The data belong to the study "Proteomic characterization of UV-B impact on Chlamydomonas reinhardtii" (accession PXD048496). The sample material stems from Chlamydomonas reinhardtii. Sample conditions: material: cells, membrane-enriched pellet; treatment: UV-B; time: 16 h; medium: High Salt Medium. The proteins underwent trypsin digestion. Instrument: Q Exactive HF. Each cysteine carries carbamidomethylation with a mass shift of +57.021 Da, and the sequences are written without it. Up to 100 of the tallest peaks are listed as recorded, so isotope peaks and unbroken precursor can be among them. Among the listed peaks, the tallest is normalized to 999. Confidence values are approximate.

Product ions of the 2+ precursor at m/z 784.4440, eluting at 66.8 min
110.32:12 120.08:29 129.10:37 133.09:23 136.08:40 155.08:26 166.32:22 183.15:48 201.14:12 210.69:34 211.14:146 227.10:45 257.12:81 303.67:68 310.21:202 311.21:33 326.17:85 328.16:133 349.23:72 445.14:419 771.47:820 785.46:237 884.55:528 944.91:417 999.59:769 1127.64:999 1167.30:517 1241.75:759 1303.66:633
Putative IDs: {"GGAAALQDLPSLVVTR": "90%"}
Modified residues: none
Theoretical neutral mass: 1566.8730 Da
Precursor error: +0.3 ppm
Matched intensity: 50%
Backbone bonds with an ion: 6 of 15
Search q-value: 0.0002
Organism: Chlamydomonas reinhardtii
Neutral mass: 1566.873 Da
Order not fixed by the main ion series: G1-A4, P10-R16
Assignments: internal LP-CO = 183.15; internal LP = 211.14; b4 = 257.12; internal DLP = 326.17; b5 = 328.16; y7 = 771.47; y8 = 884.55; y9 = 999.59; y10 = 1127.64